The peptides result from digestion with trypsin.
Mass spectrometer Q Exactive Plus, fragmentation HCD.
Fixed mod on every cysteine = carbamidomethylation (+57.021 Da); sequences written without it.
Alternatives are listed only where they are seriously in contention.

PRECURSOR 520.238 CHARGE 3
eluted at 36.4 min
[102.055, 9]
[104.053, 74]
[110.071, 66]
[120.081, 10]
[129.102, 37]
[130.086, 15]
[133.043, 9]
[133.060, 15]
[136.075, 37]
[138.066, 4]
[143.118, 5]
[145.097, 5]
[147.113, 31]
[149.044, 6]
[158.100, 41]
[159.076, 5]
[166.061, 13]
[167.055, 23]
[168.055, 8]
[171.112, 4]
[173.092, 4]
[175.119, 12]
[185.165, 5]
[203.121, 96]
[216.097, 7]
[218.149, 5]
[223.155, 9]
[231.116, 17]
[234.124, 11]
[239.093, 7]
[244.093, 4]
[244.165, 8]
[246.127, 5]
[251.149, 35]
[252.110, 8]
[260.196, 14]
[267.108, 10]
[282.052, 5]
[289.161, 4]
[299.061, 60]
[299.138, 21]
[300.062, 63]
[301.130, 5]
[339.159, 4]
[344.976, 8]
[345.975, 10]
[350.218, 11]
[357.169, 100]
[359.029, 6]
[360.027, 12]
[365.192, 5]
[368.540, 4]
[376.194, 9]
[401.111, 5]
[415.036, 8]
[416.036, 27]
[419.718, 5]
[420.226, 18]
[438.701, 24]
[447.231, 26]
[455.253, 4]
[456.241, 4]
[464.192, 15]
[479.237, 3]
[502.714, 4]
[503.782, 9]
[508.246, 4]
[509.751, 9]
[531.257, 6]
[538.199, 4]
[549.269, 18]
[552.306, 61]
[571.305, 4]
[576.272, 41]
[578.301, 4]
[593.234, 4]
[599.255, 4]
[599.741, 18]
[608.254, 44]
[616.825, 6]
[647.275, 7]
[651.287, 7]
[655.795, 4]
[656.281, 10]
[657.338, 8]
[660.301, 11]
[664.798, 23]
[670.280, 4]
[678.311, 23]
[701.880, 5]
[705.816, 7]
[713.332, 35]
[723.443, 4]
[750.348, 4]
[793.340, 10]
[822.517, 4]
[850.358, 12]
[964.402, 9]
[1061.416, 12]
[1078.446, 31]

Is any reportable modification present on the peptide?
No, none to report.

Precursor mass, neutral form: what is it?
Result 1557.692 Da; calc: (m/z − 1.00728) × 3.

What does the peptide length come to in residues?
13 residues long.

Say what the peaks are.
147.113: y1 +K
260.196: y2 +L
420.226: y3 +C
549.269: y4 +E
678.311: y5 +E
793.340: y6 +D
850.358: y7 +G
964.402: y8 +N
1078.446: y9 +N
608.254: y10^2+ +H
664.798: y11^2+ +L
231.116: b2 +MV
129.102: y1-H2O
130.086: y1-NH3
531.257: y4-H2O
660.301: y5-H2O
1061.416: y9-NH3
599.255: y10-H2O^2+
599.741: y10-NH3^2+
655.795: y11-H2O^2+
656.281: y11-NH3^2+
705.816: y12-NH3^2+
203.121: a2
350.218: VLH internal
365.192: LHN internal
479.237: LHNN internal
102.055: imm E
104.053: imm M
110.071: imm H
133.043: imm C(cam)

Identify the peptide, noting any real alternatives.
MVLHNNGDEECLK
P(correct): 99%

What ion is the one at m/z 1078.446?
You are looking at y9 at m/z 1078.446, which corresponds to the last 9 residues (NNGDEECLK), charge 1+.

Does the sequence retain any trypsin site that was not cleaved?
It has none.